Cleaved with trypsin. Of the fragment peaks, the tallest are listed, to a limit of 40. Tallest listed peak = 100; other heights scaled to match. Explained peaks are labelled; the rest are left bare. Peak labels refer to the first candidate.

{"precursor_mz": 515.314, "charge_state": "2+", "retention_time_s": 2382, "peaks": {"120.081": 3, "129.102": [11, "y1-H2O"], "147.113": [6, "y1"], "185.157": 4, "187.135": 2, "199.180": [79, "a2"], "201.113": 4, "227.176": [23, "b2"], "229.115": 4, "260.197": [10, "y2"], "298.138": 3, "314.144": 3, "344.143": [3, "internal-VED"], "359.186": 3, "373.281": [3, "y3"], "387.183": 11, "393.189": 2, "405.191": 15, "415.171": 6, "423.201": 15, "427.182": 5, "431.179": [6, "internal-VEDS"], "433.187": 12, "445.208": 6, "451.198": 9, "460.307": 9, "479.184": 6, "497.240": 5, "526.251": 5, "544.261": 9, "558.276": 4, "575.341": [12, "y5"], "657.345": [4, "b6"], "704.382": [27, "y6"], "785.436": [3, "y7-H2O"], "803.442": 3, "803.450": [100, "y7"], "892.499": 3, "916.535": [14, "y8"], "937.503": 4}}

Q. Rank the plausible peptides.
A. LIVEDSLLK
Confidence in the match: very high, 99%

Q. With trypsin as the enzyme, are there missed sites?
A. None were missed.

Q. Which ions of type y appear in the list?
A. y1, y2, y3, y5, y6, y7 and y8.

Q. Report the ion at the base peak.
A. The annotation at m/z 803.450 is y7, which stands for the last 7 residues (VEDSLLK), charge 1+.